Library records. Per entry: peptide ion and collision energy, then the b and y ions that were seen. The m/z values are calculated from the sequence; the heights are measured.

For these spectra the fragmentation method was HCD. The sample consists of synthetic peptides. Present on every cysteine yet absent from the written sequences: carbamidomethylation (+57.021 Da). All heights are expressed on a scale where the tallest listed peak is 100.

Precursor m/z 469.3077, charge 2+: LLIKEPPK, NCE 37
147.113 5 y1
227.175 20 b2
244.166 25 y2
299.202 1 b5^2
299.682 2 y5^2
340.259 1 b3
341.218 100 y3
347.729 1 b6^2
356.224 4 y6^2
412.766 4 y7^2
468.354 1 b4
470.261 8 y4
597.397 5 b5
598.356 12 y5
694.450 3 b6
711.440 17 y6
824.524 4 y7

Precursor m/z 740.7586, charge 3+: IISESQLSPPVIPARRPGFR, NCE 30
175.119 5 y1
227.175 34 b2
314.207 8 b3
478.780 6 y8^2
658.341 9 b6
681.909 66 y12^2
725.425 73 y13^2
781.968 46 y14^2
845.997 24 y15^2
889.513 43 y16^2
954.034 19 y17^2
997.550 100 y18^2
1054.092 10 y19^2

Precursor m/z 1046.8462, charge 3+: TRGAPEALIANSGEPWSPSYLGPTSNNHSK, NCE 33
234.145 10 y2
386.215 16 b4
398.719 13 b8^2
455.261 13 b9^2
471.225 16 y9^2
612.310 13 b6
683.347 32 b7
684.349 16 b14^2
686.322 16 y6
701.341 29 y13^2
796.431 66 b8
869.431 14 b17^2
884.422 44 y8
886.424 19 y16^2
909.515 54 b9
941.444 100 y9
980.552 39 b10
1054.528 54 y10
1094.595 13 b11
1217.591 20 y11
1367.691 98 b14
1384.667 17 b27^2
1401.676 74 y13
1488.708 28 y14

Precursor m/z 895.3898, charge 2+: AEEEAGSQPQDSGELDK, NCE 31
147.113 5 y1
201.087 26 b2
262.140 4 y2
330.130 21 b3
375.224 4 y3
459.172 12 b4
504.266 4 y4
530.209 8 b5
561.288 6 y5
587.231 3 b6
648.320 12 y6
674.263 7 b7
763.347 14 y7
802.321 7 b8
988.458 100 y9
1116.517 6 y10
1203.549 13 y11
1260.570 35 y12
1331.607 18 y13